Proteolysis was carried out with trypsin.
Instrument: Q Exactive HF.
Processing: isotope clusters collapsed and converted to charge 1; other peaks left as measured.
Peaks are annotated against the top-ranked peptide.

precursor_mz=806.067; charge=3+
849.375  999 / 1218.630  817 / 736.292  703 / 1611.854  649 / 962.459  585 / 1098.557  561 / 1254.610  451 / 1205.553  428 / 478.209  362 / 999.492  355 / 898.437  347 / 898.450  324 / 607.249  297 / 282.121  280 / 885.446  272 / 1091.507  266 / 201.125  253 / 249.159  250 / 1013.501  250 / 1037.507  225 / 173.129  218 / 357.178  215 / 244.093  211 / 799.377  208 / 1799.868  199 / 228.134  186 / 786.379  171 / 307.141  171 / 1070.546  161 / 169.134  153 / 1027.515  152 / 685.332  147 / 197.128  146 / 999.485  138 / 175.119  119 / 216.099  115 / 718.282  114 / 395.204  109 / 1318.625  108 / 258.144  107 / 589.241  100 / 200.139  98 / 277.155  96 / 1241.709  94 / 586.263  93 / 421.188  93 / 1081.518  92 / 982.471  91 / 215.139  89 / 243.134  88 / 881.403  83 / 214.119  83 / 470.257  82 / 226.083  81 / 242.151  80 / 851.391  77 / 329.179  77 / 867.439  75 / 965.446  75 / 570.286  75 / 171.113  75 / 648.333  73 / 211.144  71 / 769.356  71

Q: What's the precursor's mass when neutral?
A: The calculation (m/z − 1.00728) × 3 returns 2415.179 Da.

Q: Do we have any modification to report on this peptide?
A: Yes. To be listed: oxidation on M5 and carbamidomethylation on C20.

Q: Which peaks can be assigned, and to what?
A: [(307.14, "y2"), (421.19, "y3"), (478.21, "y4"), (607.25, "y5"), (736.29, "y6"), (849.38, "y7"), (962.46, "y8"), (1091.51, "y9"), (1205.55, "y10"), (1318.63, "y11"), (201.13, "b2"), (786.38, "b7"), (885.45, "b8"), (999.49, "b9"), (1098.56, "b10"), (589.24, "y5-H2O"), (718.28, "y6-H2O"), (769.36, "b7-NH3"), (867.44, "b8-H2O"), (982.47, "b9-NH3"), (1081.52, "b10-NH3"), (173.13, "a2"), (169.13, "internal PV-CO"), (197.13, "internal PV"), (200.14, "internal QV-CO"), (214.12, "internal VN"), (215.14, "internal EL-CO"), (216.10, "internal NE-CO"), (226.08, "internal NE-H2O"), (228.13, "internal QV"), (243.13, "internal EL"), (244.09, "internal NE"), (357.18, "internal LNE"), (470.26, "internal LNEL"), (586.26, "internal PVM(ox)NQ"), (685.33, "internal PVM(ox)NQV")]

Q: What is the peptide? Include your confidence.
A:
1. VTPVM(ox)NQVNVLNELIEEGNC(cam)K, 99%